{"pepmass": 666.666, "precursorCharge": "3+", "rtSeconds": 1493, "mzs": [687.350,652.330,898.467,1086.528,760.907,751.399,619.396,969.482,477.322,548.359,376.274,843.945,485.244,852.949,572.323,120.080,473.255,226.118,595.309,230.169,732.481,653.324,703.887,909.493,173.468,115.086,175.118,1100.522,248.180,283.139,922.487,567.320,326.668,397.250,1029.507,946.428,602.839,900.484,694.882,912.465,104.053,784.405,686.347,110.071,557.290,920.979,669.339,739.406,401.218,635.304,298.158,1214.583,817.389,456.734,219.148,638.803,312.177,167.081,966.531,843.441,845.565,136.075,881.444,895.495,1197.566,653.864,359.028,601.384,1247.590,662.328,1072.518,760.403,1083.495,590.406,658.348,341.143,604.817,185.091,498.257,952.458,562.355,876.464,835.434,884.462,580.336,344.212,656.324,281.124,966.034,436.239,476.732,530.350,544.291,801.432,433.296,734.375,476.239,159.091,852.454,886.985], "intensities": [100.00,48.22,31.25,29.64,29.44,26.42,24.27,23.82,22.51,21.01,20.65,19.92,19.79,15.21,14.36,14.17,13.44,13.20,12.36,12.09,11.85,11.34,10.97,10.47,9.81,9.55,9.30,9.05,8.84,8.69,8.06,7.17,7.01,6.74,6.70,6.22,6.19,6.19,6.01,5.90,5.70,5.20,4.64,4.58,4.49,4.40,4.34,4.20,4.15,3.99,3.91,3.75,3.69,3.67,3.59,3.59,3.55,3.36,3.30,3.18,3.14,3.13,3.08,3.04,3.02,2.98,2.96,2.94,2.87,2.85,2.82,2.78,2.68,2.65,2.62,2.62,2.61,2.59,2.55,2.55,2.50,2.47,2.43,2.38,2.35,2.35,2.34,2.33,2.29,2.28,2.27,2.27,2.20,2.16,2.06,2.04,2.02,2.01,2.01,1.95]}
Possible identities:
#1 (tmt)-NEVDPQGMFVGPWHR	very strong, 99%
Calculated mass: 1996.9781 Da
Matched intensity: 53%
Cleavages seen: 14 of 14
Protein match: D-arabinono-1,4-lactone oxidase (CTHT_0014270, G0S1N8)
Residues: 492-506
Observed mass: 1996.976 Da
Annotation: Imm-M at 104.053, Imm-H at 110.071, Imm-F at 120.080, Imm-W at 159.091, y1 at 175.118, internal-PQ at 226.118, tag ion at 230.169, internal-PQG at 283.139, y4^2+ at 298.158, y2 at 312.177, y5^2+ at 326.668, internal-DPQ at 341.143, b1 at 344.212, internal-FVGP at 401.218, b2 at 473.255, y3 at 498.257, b3 at 572.323, y4 at 595.309, y5-NH3 at 635.304, y5 at 652.330, y11^2+ at 656.324, b4-H2O at 669.339, b4 at 687.350, y6-NH3 at 734.375, y6 at 751.399, b5 at 784.405, y7-NH3 at 881.444, a6 at 884.462, y7 at 898.467, b6 at 912.465, b7-NH3 at 952.458, b7 at 969.482, y8 at 1029.507, b8-NH3 at 1083.495, y9 at 1086.528, b8 at 1100.522, y10-NH3 at 1197.566, y10 at 1214.583, b9 at 1247.590

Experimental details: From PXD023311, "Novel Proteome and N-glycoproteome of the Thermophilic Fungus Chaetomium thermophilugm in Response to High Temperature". In terms of species, the sample is from Thermochaetoides thermophila. Experimental condition: strain: CGMCC 3.17990; material: mycelium; medium: CCM medium; time: 3 days growth; temperature: 30, 50 and 55 °C mixed in one TMT set; fraction: 5. Protease for the digest: trypsin. Instrument = Q Exactive Plus; fragmentation = HCD.